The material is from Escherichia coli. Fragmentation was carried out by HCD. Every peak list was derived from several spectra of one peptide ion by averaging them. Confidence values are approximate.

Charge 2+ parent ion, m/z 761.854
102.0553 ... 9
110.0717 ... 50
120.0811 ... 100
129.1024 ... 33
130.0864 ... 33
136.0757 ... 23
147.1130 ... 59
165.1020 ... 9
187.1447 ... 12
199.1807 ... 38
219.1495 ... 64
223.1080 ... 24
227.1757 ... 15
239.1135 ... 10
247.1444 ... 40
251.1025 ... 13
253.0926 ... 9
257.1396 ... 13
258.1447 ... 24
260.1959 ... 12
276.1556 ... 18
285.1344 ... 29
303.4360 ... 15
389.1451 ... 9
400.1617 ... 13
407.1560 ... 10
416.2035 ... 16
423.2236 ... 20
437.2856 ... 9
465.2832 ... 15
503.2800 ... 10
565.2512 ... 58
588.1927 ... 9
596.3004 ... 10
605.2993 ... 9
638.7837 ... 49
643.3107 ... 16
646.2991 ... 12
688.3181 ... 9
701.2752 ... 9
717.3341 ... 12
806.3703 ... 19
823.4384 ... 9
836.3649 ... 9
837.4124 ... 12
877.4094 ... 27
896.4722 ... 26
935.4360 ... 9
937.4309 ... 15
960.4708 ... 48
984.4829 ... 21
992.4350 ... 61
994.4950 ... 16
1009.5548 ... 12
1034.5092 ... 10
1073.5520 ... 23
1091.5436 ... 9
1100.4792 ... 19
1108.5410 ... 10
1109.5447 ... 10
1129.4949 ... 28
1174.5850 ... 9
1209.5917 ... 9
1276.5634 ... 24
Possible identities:
1. FVFHDAYGYFEK | 99%
PTMs: none | Molecular formula: C76H95N15O19 | Theoretical neutral mass: 1521.6929 Da | Intensity explained: 64% | Cleavages seen: 10 of 11 | Protein: High-affinity zinc uptake system protein ZnuA (znuA, P39172) | Residues: 204-215
Fragment ions:
* 102.06 = E immonium
* 110.07 = H immonium
* 120.08 = F immonium
* 129.10 = y1-H2O
* 130.09 = y1-NH3
* 136.08 = Y immonium
* 147.11 = y1
* 219.15 = a2
* 247.14 = b2
* 253.09 = int. HD
* 257.14 = int. FH-CO
* 258.14 = y2-H2O
* 276.16 = y2
* 285.13 = int. FH
* 400.16 = int. FHD
* 407.16 = int. DAYG
* 423.22 = y3
* 565.25 = y9++
* 638.78 = y10++
* 643.31 = y5
* 646.30 = b5
* 688.32 = y11++
* 717.33 = b6
* 806.37 = y6
* 877.41 = y7
* 992.44 = y8
* 1100.48 = b9
* 1129.49 = y9
* 1276.56 = y10